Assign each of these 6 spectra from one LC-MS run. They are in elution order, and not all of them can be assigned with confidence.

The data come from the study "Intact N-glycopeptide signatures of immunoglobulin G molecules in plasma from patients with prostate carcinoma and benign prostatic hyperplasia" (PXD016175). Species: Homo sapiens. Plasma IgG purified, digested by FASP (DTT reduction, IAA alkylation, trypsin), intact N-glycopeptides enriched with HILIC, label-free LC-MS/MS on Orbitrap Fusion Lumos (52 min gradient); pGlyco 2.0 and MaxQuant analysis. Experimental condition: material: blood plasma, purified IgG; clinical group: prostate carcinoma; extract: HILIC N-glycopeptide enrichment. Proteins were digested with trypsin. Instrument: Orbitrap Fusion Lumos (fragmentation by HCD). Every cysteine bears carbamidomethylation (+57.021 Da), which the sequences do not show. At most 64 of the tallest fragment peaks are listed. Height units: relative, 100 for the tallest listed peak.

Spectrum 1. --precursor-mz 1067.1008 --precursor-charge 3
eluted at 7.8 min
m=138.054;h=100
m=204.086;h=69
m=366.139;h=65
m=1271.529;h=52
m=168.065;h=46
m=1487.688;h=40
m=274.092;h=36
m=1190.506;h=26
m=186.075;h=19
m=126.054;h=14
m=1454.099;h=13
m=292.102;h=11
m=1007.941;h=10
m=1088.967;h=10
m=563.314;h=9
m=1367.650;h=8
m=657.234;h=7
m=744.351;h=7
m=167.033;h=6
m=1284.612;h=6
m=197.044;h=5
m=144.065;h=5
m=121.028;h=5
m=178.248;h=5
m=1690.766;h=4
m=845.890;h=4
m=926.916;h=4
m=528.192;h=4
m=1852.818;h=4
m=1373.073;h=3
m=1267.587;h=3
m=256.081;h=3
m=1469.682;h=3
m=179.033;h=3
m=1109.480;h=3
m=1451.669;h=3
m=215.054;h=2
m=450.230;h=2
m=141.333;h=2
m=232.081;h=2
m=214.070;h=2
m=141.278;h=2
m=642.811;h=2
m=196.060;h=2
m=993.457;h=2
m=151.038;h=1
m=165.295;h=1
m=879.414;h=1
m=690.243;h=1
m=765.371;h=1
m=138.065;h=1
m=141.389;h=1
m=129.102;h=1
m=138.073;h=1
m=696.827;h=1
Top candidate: YKN(+1913.68)NSDISSTR isolated at M+1 (fairly high)
Elemental formula: C125H204N22O74 | Intensity explained: 73%
Fragment assignments: 450.230 (y4), 563.314 (y5), 765.371 (y7), 879.414 (y8), 993.457 (y9), 138.073 (b2-NH3++), 138.054 (HexNAc fragment oxonium), 144.065 (HexNAc fragment oxonium), 168.065 (HexNAc-2H2O oxonium), 186.075 (HexNAc-H2O oxonium), 204.086 (HexNAc oxonium), 274.092 (NeuAc-H2O oxonium), 292.102 (NeuAc oxonium), 366.139 (HexHexNAc oxonium), 528.192 (Hex2HexNAc oxonium), 642.811 (Y0++), 657.234 (HexHexNAcNeuAc oxonium), 744.351 (Y1++), 845.890 (Y2++), 926.916 (Y3++), 1007.941 (Y4++), 1088.967 (Y5++), 1284.612 (Y0), 1487.688 (Y1), 1690.766 (Y2), 1852.818 (Y3)

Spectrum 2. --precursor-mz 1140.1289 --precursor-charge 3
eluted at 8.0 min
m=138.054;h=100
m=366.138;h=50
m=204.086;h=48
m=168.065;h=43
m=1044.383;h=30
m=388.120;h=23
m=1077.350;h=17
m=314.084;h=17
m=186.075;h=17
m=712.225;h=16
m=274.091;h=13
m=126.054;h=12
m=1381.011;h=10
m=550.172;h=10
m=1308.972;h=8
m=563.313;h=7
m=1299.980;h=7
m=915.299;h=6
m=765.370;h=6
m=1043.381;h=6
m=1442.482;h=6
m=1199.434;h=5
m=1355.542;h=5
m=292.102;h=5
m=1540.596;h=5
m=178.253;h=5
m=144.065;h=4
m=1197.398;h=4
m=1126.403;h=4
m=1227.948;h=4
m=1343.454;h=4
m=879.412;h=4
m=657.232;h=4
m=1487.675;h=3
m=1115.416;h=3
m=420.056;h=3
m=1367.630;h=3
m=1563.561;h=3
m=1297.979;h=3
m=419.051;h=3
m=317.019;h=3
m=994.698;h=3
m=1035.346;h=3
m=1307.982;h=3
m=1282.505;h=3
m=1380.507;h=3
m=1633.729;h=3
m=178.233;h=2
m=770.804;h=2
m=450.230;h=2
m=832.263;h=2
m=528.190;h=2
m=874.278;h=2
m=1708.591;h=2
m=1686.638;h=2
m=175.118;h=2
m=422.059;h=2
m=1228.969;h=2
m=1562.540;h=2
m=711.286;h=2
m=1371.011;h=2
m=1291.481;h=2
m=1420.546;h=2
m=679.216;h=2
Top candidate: none found

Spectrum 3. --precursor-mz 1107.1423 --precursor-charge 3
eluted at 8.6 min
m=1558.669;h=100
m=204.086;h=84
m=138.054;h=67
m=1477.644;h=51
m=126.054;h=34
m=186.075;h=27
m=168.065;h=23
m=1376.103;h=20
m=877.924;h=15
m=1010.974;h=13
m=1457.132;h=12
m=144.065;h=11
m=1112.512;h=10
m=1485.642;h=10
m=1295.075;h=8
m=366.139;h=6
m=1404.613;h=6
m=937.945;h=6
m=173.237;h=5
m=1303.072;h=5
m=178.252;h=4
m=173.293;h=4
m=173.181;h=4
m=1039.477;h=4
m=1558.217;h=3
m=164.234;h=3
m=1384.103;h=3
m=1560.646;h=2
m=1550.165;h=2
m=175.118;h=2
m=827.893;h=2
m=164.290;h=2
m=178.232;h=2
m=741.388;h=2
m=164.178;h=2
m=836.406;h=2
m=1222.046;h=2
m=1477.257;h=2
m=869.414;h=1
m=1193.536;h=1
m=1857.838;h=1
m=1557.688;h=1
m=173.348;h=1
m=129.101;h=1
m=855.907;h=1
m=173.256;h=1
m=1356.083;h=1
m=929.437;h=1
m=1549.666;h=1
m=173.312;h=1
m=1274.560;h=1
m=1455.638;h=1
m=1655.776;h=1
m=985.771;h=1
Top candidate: unknown

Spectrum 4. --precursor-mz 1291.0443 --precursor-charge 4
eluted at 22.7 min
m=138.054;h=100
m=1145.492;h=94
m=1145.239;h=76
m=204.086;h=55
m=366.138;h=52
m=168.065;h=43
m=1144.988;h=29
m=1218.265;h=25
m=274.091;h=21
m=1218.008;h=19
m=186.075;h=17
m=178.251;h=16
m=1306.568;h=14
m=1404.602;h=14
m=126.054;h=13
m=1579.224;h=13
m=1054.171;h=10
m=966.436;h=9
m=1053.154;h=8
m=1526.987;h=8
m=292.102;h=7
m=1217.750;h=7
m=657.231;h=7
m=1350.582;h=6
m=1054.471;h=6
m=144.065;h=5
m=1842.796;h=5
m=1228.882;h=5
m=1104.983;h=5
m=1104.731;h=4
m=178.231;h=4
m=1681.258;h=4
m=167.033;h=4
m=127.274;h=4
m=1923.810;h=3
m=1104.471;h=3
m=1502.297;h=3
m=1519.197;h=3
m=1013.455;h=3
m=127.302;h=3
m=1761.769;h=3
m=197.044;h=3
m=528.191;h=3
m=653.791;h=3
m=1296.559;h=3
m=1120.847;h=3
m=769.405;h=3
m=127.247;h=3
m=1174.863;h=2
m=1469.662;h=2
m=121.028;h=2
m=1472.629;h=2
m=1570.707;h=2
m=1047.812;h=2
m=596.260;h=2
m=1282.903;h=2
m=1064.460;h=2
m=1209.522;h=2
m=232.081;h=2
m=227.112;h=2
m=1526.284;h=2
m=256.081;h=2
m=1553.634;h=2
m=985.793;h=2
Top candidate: none found

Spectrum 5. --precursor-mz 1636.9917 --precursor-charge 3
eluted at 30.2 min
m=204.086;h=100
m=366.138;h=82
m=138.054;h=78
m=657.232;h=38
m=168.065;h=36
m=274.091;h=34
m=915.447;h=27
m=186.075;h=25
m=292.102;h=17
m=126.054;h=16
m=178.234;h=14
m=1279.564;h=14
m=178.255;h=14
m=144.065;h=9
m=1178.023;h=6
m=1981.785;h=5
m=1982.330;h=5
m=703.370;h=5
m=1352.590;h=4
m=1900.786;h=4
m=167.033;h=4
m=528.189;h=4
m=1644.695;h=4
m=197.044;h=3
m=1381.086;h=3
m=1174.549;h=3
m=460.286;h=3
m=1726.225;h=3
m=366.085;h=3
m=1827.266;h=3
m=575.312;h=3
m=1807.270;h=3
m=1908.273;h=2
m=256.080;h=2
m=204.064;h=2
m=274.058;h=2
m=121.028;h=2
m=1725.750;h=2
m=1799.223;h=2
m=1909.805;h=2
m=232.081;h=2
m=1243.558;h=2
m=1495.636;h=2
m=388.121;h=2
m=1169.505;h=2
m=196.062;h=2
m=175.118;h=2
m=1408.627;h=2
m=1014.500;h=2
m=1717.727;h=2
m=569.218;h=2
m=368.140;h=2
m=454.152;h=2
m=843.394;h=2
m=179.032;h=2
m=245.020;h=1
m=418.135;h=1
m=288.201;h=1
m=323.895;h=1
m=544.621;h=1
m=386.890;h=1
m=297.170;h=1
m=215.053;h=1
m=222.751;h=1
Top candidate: GLTFQQN(+2553.91)ASSM(+15.99)CVPDQDTAIR (fairly high)
Elemental formula: C194H314N36O106S2 | Intensity explained: 79%
Fragment assignments: 175.118 (y1), 288.201 (y2), 460.286 (y4), 575.312 (y5), 703.370 (y6), 915.447 (y8), 1174.549 (y10), 1408.627 (y12), 1495.636 (y13), 843.394 (b8-NH3), 138.054 (HexNAc fragment oxonium), 144.065 (HexNAc fragment oxonium), 168.065 (HexNAc-2H2O oxonium), 186.075 (HexNAc-H2O oxonium), 204.086 (HexNAc oxonium), 274.091 (NeuAc-H2O oxonium), 292.102 (NeuAc oxonium), 366.138 (HexHexNAc oxonium), 528.189 (Hex2HexNAc oxonium), 657.232 (HexHexNAcNeuAc oxonium), 1178.023 (Y0++), 1279.564 (Y1++), 1352.590 (Y1+Fuc++)

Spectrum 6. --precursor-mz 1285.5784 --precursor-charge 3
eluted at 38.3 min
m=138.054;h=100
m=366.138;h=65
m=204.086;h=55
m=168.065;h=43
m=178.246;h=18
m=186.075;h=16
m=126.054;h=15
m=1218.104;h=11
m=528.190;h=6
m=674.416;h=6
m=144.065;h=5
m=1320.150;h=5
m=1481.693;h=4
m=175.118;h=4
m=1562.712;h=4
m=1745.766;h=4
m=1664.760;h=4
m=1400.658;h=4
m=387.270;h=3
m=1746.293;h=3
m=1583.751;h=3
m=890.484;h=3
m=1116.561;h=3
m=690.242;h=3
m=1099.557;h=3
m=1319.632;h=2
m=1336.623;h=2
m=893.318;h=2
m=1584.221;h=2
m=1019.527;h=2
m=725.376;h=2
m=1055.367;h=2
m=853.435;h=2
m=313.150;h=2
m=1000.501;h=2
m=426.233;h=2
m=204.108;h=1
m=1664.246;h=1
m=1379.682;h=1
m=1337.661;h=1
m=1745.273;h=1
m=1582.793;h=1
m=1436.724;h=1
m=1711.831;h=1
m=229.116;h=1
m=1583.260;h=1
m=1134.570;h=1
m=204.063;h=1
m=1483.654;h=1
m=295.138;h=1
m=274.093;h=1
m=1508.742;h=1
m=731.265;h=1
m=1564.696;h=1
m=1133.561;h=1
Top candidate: LDAPTNLQFVN(+1622.58)ETDSTVLVR (fairly high)
Elemental formula: C159H260N30O79 | Intensity explained: 81%
Fragment assignments: 175.118 (y1), 387.270 (y3), 674.416 (y6), 890.484 (y8), 1019.527 (y9), 1133.561 (y10), 229.116 (b2), 725.376 (b7), 853.435 (b8), 1000.501 (b9), 1099.557 (b10), 1116.561 (y10-NH3), 138.054 (HexNAc fragment oxonium), 144.065 (HexNAc fragment oxonium), 168.065 (HexNAc-2H2O oxonium), 186.075 (HexNAc-H2O oxonium), 204.086 (HexNAc oxonium), 366.138 (HexHexNAc oxonium), 528.190 (Hex2HexNAc oxonium), 1218.104 (Y1++), 1319.632 (Y2++), 1400.658 (Y3++), 1481.693 (Y4++), 1562.712 (Y5++), 295.138 (internal-PTN-H2O), 313.150 (internal-PTN), 426.233 (internal-PTNL), 1134.570 (y10 iso1)